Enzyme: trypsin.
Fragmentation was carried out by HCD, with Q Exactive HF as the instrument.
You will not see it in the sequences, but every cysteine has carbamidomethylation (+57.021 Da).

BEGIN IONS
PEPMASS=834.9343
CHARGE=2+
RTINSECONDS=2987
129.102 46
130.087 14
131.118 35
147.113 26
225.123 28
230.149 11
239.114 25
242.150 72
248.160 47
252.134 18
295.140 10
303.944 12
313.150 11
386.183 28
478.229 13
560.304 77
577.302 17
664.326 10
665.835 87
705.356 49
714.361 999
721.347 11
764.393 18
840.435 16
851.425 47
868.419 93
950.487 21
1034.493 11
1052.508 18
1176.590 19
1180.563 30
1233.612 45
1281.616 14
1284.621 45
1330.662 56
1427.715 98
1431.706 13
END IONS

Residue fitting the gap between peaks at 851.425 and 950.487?
Observed difference: 99.062. Matching residue: valine (V). Residue mass: 99.068.

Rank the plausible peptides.
LQPPGPEVSGFPSQTK [firm, 99%]

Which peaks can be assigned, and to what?
714.361 → y14++
1427.715 → y14
665.835 → y13++
560.304 → y5
242.150 → b2
1330.662 → y13
705.356 → y14-H2O++
248.160 → y2
851.425 → y8
129.102 → y1-H2O
1233.612 → y12
225.123 → b2-NH3
147.113 → y1
950.487 → y9
1176.590 → y11
764.393 → y7
252.134 → internal PPG
577.302 → internal PPGPEV
130.087 → y1-NH3
478.229 → internal PPGPE
230.149 → y2-H2O
313.150 → internal PSQ
295.140 → internal PSQ-H2O